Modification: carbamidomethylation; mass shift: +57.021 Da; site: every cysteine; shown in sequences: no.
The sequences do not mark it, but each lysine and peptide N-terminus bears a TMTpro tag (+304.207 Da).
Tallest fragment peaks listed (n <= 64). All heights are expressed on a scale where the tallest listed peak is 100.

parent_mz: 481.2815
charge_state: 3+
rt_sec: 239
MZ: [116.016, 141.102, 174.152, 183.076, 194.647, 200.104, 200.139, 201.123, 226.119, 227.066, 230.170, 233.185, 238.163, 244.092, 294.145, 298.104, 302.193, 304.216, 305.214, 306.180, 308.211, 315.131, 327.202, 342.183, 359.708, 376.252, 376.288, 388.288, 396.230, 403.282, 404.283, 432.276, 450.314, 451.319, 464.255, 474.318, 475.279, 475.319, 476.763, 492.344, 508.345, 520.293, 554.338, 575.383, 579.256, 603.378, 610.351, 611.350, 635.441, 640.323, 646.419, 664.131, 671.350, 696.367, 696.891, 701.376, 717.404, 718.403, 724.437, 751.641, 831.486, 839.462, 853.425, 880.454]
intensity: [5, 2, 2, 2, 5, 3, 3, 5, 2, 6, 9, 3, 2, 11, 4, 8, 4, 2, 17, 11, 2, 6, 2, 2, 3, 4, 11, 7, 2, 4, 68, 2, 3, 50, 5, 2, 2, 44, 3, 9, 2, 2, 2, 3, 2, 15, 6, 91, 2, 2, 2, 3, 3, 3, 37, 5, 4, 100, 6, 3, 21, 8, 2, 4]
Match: VAQDLCK
Estimated probability: 0.99
Elemental formula: C50[13C]14H110N12[15N]4O18S | Calculated monoisotopic mass: 1440.8256 Da | Share of listed intensity explained: 71% | Cleavages seen: 6 of 6 | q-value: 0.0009 | Protein's organism: Homo sapiens
Annotated peaks:
* 200.104 = int AQ
* 244.092 = int QD
* 305.214 = tag ion
* 306.180 = y2 2+
* 315.131 = int AQD
* 376.288 = a1
* 404.283 = b1
* 451.319 = y1
* 475.279 = precursor-H2O 3+
* 475.319 = b2
* 575.383 = a3
* 603.378 = b3
* 611.350 = y2
* 701.376 = b4-NH3
* 718.403 = b4
* 724.437 = y3
* 831.486 = b5
* 839.462 = y4

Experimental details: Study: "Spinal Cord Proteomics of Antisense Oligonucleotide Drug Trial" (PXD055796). Material from Homo sapiens was analysed. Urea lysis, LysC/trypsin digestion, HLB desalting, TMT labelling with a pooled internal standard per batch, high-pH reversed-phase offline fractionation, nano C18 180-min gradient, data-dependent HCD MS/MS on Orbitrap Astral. Sample details: run type: fraction series; material: spinal cord tissue; extract: high-pH reversed-phase peptide fraction; fraction: 87. The proteins were cleaved with trypsin. Instrument = Orbitrap Astral; fragmentation = HCD.